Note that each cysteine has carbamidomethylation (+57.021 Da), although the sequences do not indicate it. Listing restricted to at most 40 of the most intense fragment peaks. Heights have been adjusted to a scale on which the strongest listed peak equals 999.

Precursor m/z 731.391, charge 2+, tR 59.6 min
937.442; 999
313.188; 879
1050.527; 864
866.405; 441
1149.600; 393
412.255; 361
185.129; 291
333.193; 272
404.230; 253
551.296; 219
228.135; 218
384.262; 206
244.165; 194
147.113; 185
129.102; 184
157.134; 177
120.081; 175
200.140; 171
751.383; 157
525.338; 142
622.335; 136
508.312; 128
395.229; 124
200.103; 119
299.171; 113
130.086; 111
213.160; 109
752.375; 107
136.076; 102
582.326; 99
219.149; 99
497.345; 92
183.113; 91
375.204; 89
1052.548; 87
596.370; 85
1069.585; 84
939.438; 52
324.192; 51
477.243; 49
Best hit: LAQVLADEAFAWK (near certain, 99%)
PTMs: none
Elemental formula: C69H104N16O19
Bonds covered: 11 of 12
From protein: Carbohydrate sulfotransferase 15 (CHST15, Q7LFX5)
Species: Homo sapiens
Identified fragments: immonium F 120.081, y1-H2O 129.102, y1-NH3 130.086, y1 147.113, a2 157.134, b2 185.129, int. AQ 200.103, int. QV-CO 200.140, int. VL 213.160, int. QV 228.135, int. AQV 299.171, b3 313.188, y2 333.193, a4 384.262, b4-NH3 395.229, y3 404.230, b4 412.255, a5 497.345, b5-NH3 508.312, b5 525.338, y4 551.296, y5 622.335, y6 751.383, y7 866.405, y8 937.442, y9 1050.527, y10 1149.600

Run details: This sample is of Homo sapiens origin. Peptides were generated by digestion with trypsin. Ion dissociation was performed by HCD.